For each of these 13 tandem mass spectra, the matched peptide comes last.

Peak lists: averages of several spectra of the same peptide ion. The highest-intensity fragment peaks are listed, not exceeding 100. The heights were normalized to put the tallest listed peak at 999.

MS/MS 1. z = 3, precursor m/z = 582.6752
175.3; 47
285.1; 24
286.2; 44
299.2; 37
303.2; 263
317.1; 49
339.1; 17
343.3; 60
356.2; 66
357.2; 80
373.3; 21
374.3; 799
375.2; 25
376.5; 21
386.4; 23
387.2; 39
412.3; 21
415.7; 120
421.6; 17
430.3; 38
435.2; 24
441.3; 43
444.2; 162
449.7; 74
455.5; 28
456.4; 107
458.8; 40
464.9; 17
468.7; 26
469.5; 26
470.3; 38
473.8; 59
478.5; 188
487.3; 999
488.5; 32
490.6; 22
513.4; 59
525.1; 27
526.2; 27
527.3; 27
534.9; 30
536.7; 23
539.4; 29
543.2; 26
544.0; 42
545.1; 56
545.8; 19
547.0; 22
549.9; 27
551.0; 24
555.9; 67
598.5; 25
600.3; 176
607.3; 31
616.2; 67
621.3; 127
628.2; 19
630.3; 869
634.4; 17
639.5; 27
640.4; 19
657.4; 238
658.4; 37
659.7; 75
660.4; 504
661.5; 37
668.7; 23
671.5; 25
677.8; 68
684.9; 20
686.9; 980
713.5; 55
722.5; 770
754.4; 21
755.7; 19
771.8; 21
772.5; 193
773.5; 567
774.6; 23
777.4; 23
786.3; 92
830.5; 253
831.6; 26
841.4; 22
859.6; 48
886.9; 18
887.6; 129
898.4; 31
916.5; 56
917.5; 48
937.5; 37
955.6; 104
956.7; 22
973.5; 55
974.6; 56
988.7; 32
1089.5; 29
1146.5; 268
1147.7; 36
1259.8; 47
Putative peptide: [TMT6plex]-LIGFLGGSDGLLAQR
ID confidence: 0.99
Labelled peaks:
mz,ion
175.3,y1+
286.2,y2-NH3+
303.2,y2+
343.3,b1+
356.2,y3-H2O+
357.2,y3-NH3+
374.3,y3+
375.2,y3+ isotope
415.7,b6++
430.3,y8++
444.2,b7++
456.4,b2+
458.8,y9++
470.3,y4-NH3+
478.5,y10-H2O++
487.3,y4+
488.5,y4+ isotope
513.4,b3+
544.0,y11++
600.3,y5+
621.3,b11-H2O++
630.3,b11++
657.4,y6+
658.4,y6+ isotope
660.4,b4+
661.5,b4+ isotope
686.9,b12++
722.5,b13++
772.5,y7+
773.5,b5+
774.6,b5+ isotope
786.3,b14++
830.5,b6+
831.6,b6+ isotope
859.6,y8+
887.6,b7+
916.5,y9+
955.6,y10-H2O+
956.7,y10-H2O+ isotope
973.5,y10+
974.6,b8+
1146.5,b10+
1147.7,b10+ isotope
1259.8,b11+

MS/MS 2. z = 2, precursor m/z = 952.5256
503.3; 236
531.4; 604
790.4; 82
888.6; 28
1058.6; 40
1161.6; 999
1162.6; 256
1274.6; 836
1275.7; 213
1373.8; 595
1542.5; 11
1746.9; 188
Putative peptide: [TMT6plex]-DSVVLSGGLGYQVPAGR
ID confidence: 0.90
Labelled peaks:
mz,ion
503.3,a3+
531.4,b3+
790.4,y7+
1161.6,y12+
1162.6,y12+ isotope
1274.6,y13+
1275.7,y13+ isotope
1373.8,y14+

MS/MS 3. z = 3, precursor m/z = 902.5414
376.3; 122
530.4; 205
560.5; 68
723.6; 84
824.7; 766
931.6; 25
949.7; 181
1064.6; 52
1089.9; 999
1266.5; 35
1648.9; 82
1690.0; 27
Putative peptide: [TMT6plex]-LADPLGYVPK[TMT6plex]EDILYAIK[TMT6plex]
ID confidence: 0.90
Labelled peaks:
mz,ion
376.3,y1+
560.5,y3+
723.6,y4+
824.7,y10++
949.7,y6+

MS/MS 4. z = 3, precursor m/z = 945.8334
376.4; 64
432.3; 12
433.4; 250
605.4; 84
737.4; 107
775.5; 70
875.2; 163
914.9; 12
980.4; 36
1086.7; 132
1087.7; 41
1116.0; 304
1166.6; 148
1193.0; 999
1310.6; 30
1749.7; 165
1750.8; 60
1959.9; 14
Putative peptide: [TMT6plex]-SPSDDPFSTFYYLPLTGITAGK[TMT6plex]
ID confidence: 0.90
Labelled peaks:
mz,ion
376.4,y1+
433.4,y2+
605.4,y4+
737.4,b11++
775.5,y6+
875.2,b13++
980.4,b15++
1086.7,y9+
1087.7,y9+ isotope
1116.0,b18++
1166.6,b19++
1193.0,b20-H2O++
1310.6,b10+
1749.7,b13+
1750.8,b13+ isotope
1959.9,b15+

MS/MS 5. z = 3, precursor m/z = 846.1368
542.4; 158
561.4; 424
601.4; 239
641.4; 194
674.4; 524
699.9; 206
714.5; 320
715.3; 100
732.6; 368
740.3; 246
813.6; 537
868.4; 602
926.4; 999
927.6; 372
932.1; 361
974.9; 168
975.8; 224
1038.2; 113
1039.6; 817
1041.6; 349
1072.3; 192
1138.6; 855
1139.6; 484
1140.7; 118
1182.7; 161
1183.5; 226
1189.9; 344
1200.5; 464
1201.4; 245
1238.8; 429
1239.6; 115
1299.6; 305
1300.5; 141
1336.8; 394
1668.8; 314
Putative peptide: [TMT6plex]-LQELVNLVVVC[Carbamidomethyl]GDHGNPSK[TMT6plex]
ID confidence: 0.90
Labelled peaks:
mz,ion
641.4,y10-H2O++
674.4,y4+
699.9,y11++
868.4,y6+
926.4,b6+
927.6,b6+ isotope
932.1,b15++
1039.6,b7+
1072.3,b18-H2O++
1138.6,b8+
1139.6,b8+ isotope
1183.5,y9-NH3+
1200.5,y9+
1201.4,y9+ isotope
1299.6,y10+
1300.5,y10+ isotope
1336.8,b10+
1668.8,b13+

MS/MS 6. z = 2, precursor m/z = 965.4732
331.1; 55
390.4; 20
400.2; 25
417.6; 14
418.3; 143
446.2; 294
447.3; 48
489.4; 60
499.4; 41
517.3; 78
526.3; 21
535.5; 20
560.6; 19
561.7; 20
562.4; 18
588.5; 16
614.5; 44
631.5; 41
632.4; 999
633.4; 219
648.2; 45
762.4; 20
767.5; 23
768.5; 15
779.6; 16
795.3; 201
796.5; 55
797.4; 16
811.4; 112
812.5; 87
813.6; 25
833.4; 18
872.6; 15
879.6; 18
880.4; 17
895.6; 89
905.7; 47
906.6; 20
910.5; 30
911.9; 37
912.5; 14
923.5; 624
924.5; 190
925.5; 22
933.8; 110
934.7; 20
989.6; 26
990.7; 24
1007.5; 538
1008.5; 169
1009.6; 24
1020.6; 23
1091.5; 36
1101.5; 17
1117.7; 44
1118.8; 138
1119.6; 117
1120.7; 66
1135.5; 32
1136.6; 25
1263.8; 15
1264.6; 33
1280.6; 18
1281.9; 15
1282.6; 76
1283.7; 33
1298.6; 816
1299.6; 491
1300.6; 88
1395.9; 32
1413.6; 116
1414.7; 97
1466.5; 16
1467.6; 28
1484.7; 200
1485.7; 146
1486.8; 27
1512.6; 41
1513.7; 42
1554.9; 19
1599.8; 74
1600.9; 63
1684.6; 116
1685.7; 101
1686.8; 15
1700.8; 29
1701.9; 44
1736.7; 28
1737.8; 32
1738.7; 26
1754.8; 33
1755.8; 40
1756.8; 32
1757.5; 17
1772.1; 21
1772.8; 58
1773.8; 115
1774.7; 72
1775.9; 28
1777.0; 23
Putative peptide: [TMT6plex]-TSVDYQPVYSDAEAR
ID confidence: 0.99
Labelled peaks:
mz,ion
331.1,b1+
400.2,b2-H2O+
418.3,b2+
446.2,y4+
447.3,y4+ isotope
489.4,a3+
499.4,b3-H2O+
517.3,b3+
614.5,b4-H2O+
632.4,b4+
633.4,b4+ isotope
648.2,y6+
767.5,a5+
795.3,b5+
811.4,y7+
895.6,a6+
910.5,y8+
923.5,b6+
924.5,b6+ isotope
989.6,y9-H2O+
1007.5,y9+
1008.5,y9+ isotope
1020.6,b7+
1119.6,b8+
1120.7,b8+ isotope
1135.5,y10+
1136.6,y10+ isotope
1264.6,b9-H2O+
1280.6,y11-H2O+
1282.6,b9+
1283.7,b9+ isotope
1298.6,y11+
1299.6,y11+ isotope
1413.6,y12+
1414.7,y12+ isotope
1467.6,b11-NH3+
1484.7,b11+
1485.7,b11+ isotope
1512.6,y13+
1513.7,y13+ isotope
1599.8,y14+
1600.9,y14+ isotope
1755.8,b14+
1756.8,b14+ isotope

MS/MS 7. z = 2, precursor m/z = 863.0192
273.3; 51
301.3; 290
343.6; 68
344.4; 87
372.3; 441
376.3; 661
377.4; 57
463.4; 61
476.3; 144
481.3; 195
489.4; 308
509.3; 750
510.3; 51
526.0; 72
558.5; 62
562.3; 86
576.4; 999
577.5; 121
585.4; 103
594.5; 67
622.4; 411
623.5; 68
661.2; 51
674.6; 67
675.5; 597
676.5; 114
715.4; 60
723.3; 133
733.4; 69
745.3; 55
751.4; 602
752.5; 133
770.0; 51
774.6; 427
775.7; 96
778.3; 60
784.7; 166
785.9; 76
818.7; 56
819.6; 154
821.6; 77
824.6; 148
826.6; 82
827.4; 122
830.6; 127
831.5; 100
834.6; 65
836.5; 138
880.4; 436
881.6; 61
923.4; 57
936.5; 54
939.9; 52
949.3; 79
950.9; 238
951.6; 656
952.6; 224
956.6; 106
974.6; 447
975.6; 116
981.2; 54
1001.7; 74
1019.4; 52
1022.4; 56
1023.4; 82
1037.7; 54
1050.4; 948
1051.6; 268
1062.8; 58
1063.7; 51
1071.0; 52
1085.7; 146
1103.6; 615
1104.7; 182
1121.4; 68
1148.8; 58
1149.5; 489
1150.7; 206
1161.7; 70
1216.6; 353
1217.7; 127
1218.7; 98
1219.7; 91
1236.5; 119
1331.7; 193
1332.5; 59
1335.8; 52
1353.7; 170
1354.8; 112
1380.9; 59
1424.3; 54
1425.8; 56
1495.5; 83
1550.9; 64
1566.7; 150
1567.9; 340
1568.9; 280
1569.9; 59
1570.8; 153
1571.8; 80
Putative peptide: [TMT6plex]-AAHLEEAVVSLK[TMT6plex]
ID confidence: 0.99
Labelled peaks:
mz,ion
273.3,a1+
301.3,b1+
344.4,a2+
372.3,b2+
376.3,y1+
377.4,y1+ isotope
476.3,b7++
481.3,a3+
489.4,y2+
509.3,b3+
510.3,b3+ isotope
558.5,y3-H2O+
576.4,y3+
577.5,y3+ isotope
594.5,a4+
622.4,b4+
623.5,b4+ isotope
675.5,y4+
676.5,y4+ isotope
723.3,a5+
733.4,b5-H2O+
751.4,b5+
752.5,b5+ isotope
774.6,y5+
775.7,y5+ isotope
880.4,b6+
881.6,b6+ isotope
951.6,b7+
952.6,b7+ isotope
956.6,y7-H2O+
974.6,y7+
975.6,y7+ isotope
1050.4,b8+
1085.7,y8-H2O+
1103.6,y8+
1104.7,y8+ isotope
1149.5,b9+
1150.7,b9+ isotope
1216.6,y9+
1217.7,y9+ isotope
1236.5,b10+
1331.7,b11-H2O+
1335.8,y10-H2O+
1353.7,y10+
1354.8,y10+ isotope

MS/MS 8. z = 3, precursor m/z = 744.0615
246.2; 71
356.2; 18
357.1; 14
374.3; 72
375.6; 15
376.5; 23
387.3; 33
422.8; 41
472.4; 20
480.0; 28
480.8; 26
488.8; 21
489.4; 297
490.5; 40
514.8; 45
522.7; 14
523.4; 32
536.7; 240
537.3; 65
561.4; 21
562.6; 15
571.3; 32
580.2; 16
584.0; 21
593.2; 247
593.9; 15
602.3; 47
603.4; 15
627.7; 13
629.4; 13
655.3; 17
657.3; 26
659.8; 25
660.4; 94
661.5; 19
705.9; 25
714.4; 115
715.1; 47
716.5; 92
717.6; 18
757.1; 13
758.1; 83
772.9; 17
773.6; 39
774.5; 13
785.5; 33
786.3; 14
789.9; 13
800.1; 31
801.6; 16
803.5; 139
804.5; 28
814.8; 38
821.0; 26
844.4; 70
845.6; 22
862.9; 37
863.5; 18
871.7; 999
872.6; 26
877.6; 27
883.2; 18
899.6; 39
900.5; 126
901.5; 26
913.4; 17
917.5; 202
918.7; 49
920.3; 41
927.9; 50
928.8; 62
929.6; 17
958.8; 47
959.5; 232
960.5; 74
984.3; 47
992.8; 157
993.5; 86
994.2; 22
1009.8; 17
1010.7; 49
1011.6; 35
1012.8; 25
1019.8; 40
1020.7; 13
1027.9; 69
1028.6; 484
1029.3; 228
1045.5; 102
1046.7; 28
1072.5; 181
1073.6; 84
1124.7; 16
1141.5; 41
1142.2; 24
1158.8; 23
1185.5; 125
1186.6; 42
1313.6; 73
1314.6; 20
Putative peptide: [TMT6plex]-AMEVLADILQNSNLDQAR
ID confidence: 0.99
Labelled peaks:
mz,ion
246.2,y2+
374.3,y3+
489.4,y4+
490.5,y4+ isotope
523.4,y9++
561.4,b3+
593.2,b9++
602.3,y5+
603.4,y5+ isotope
660.4,b4+
661.5,b4+ isotope
714.4,b11++
716.5,y6+
717.6,y6+ isotope
758.1,b12++
773.6,b5+
774.5,b5+ isotope
785.5,y7-H2O+
786.3,y7-H2O+ isotope
803.5,y7+
804.5,y7+ isotope
844.4,b6+
845.6,b6+ isotope
871.7,b14++
917.5,y8+
959.5,b7+
960.5,b7+ isotope
992.8,b16++
1028.6,b17++
1045.5,y9+
1046.7,y9+ isotope
1072.5,b8+
1073.6,b8+ isotope
1185.5,b9+
1186.6,b9+ isotope

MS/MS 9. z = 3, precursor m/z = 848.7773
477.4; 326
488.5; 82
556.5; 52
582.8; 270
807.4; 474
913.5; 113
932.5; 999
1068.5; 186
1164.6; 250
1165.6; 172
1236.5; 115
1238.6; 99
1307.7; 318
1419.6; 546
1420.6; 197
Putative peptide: [TMT6plex]-FFYQGYEAALGHPIDETK[TMT6plex]
ID confidence: 0.90
Labelled peaks:
mz,ion
477.4,y2+
582.8,b7++
807.4,b12++
913.5,y6-H2O+
1068.5,y7+
1164.6,b7+
1165.6,b7+ isotope
1238.6,y9+
1419.6,b10+
1420.6,b10+ isotope

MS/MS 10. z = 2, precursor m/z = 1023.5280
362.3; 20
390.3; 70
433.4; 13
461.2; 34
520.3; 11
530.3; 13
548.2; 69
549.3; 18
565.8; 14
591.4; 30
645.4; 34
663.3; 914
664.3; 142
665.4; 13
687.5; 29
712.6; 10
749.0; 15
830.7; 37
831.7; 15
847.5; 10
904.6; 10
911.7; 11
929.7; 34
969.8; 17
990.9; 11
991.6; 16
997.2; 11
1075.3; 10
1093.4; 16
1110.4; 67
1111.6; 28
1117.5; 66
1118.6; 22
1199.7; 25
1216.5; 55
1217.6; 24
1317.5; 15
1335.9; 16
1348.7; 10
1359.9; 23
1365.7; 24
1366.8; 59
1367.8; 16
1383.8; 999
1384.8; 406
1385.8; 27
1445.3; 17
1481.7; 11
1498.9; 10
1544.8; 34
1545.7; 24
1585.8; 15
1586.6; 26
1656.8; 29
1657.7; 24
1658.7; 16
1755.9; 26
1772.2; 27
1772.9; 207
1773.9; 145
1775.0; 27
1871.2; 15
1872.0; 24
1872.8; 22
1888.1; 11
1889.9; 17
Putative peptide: [TMT6plex]-C[Carbamidomethyl]ASDPSGNVVTQVLDVR
ID confidence: 0.99
Labelled peaks:
mz,ion
390.3,b1+
461.2,b2+
548.2,b3+
549.3,b3+ isotope
591.4,y11-H2O++
645.4,b4-H2O+
663.3,b4+
664.3,b4+ isotope
830.7,y7+
831.7,y7+ isotope
929.7,y8+
1117.5,b9+
1118.6,b9+ isotope
1216.5,b10+
1217.6,b10+ isotope
1365.7,y13-H2O+
1366.8,y13-NH3+
1367.8,y13-NH3+ isotope
1383.8,y13+
1384.8,y13+ isotope
1544.8,b13+
1545.7,b13+ isotope
1656.8,y16+
1755.9,b15-NH3+
1772.9,b15+
1773.9,b15+ isotope
1872.0,b16+
1872.8,b16+ isotope

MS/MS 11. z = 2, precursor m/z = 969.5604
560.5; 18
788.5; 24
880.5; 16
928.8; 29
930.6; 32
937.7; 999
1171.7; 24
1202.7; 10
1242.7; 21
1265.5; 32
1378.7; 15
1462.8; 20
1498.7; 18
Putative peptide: [TMT6plex]-M[Oxidation]VGYALQAADILAK[TMT6plex]
ID confidence: 0.90
Labelled peaks:
mz,ion
560.5,y3+
788.5,y5+
880.5,b6+
930.6,y7+
1171.7,y9+
1242.7,y10+
1265.5,b10+
1378.7,b11+
1462.8,y12+

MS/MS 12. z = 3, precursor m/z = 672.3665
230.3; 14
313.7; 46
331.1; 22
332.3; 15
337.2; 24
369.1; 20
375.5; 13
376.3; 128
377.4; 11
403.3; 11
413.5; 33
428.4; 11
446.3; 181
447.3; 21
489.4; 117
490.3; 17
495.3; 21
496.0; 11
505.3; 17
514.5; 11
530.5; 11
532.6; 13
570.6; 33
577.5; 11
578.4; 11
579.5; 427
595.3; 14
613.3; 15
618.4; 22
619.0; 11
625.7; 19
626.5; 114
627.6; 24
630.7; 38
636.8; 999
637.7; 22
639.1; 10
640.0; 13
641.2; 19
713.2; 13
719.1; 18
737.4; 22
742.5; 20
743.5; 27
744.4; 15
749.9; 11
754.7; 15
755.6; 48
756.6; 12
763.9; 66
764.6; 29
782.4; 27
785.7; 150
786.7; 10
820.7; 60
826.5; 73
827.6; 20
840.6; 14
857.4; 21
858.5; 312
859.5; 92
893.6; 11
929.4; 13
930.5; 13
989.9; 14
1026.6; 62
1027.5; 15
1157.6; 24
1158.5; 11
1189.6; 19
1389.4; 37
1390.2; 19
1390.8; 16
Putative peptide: [TMT6plex]-TDPSLDPAYAEHLK[TMT6plex]
ID confidence: 0.99
Labelled peaks:
mz,ion
313.7,y3++
376.3,y1+
377.4,y1+ isotope
446.3,b2+
447.3,b2+ isotope
489.4,y2+
490.3,y2+ isotope
495.3,y6++
579.5,y8++
626.5,y3+
627.6,y3+ isotope
636.8,y9++
743.5,b5+
744.4,b5+ isotope
755.6,y4+
756.6,y4+ isotope
763.9,b12++
785.7,y12++
820.7,b13++
826.5,y5+
827.6,y5+ isotope
858.5,b6+
859.5,b6+ isotope
1026.6,b8+
1027.5,b8+ isotope
1157.6,y8+
1158.5,y8+ isotope

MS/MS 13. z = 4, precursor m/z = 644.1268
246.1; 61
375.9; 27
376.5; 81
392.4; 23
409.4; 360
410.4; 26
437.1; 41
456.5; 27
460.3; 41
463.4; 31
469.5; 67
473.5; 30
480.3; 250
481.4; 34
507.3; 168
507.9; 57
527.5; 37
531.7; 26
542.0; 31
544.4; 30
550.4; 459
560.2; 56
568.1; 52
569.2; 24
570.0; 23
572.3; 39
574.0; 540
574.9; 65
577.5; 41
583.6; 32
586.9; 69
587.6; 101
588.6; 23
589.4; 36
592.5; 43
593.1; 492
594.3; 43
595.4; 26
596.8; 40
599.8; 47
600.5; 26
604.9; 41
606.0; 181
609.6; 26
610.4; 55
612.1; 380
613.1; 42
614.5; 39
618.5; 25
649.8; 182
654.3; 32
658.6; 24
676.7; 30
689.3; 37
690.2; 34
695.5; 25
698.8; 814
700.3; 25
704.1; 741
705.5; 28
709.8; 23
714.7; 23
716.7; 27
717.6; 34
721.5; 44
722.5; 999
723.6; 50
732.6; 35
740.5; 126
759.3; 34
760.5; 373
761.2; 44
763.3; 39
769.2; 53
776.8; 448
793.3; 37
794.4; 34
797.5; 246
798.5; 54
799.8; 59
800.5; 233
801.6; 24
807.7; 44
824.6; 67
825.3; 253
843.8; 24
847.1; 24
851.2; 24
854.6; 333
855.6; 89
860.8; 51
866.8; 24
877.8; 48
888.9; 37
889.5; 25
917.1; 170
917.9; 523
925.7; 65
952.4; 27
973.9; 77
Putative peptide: [TMT6plex]-LK[TMT6plex]PIGDAGPVIEAGGIFAYAR
ID confidence: 0.99
Labelled peaks:
mz,ion
409.4,y3+
410.4,y3+ isotope
480.3,y4+
481.4,y4+ isotope
606.0,b8++
704.1,b10++
722.5,y6-H2O+
723.6,y6-H2O+ isotope
740.5,y6+
760.5,b11++
797.5,y7+
798.5,y7+ isotope
825.3,b12++
854.6,y8+
855.6,y8+ isotope
917.9,b15++

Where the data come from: The specimen is from Zea mays. Frag. method: CID. Expect fragment mass errors of up to 0.5 m/z.